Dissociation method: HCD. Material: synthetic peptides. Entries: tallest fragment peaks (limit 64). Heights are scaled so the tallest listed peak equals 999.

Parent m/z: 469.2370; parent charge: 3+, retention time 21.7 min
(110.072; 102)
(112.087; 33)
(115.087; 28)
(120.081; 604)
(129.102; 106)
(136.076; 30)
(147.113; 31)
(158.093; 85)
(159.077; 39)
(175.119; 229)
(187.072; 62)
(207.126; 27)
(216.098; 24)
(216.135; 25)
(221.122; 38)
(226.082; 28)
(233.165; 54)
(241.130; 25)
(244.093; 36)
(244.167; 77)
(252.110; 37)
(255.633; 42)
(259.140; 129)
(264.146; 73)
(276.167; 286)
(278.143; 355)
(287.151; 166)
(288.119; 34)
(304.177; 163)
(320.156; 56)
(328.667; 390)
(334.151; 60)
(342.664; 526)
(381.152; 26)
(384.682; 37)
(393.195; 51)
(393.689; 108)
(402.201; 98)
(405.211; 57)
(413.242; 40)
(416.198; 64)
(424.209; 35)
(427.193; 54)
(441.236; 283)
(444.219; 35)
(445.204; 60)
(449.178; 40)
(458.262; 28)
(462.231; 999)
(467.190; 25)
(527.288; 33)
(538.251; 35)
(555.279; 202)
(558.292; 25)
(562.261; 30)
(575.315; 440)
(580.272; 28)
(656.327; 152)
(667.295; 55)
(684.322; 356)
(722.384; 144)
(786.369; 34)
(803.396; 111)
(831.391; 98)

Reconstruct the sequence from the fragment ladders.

Converting the precursor at m/z 469.2370 (3+) to neutral mass gives 1404.689 Da.

From a start of water plus a proton (19.018), the y ions read from the C-terminal end:
y1 175.119: +156.101 = R
y2 276.167: +101.048 = T
y3 405.211: +129.044 = E
y4 462.231: +57.020 = G
y5 575.315: +113.084 = L/I
y6 722.384: +147.069 = F
Whole peptide (MH+) minus the last y ion: 683.31 = an unresolved gap

b series read N-terminus first; origin at a proton (1.007):
b2 304.177: +303.170 = a gap consistent with F + R
b3 441.236: +137.059 = H
b4 555.279: +114.043 = N
b5 684.322: +129.043 = E
b6 831.391: +147.069 = F

What the steps support is (303.170 Da)HNEFLGETR; they leave the rest open. L is written for L/I.

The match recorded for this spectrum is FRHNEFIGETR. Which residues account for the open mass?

303.170 Da is FR, whose residues add up to 303.170.
Peptide mass: 1404.690 Da (calculated).

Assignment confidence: very strong, 99%
Assignments: 110.072 [imm. H], 112.087 [imm. R-NH3], 120.081 [imm. F], 158.093 [y(1)-NH3], 159.077 [int GE-CO], 175.119 [y(1)], 187.072 [int GE], 216.098 [int NE-CO], 221.122 [b(3)^2], 226.082 [int NE-H2O], 244.093 [int NE], 252.110 [int HN], 259.140 [y(2)-NH3], 276.167 [y(2)], 278.143 [b(4)^2], 287.151 [b(2)-NH3], 288.119 [int GET], 304.177 [b(2)], 334.151 [b(5)-NH3^2], 342.664 [b(5)^2], 381.152 [int HNE], 405.211 [y(3)], 413.242 [a(3)], 416.198 [b(6)^2], 424.209 [b(3)-NH3], 441.236 [b(3)], 444.219 [y(4)-H2O], 445.204 [y(4)-NH3], 462.231 [y(4)], 527.288 [a(4)], 538.251 [b(4)-NH3], 555.279 [b(4)], 558.292 [y(5)-NH3], 575.315 [y(5)], 656.327 [a(5)], 667.295 [b(5)-NH3], 684.322 [b(5)], 722.384 [y(6)], 803.396 [a(6)], 831.391 [b(6)]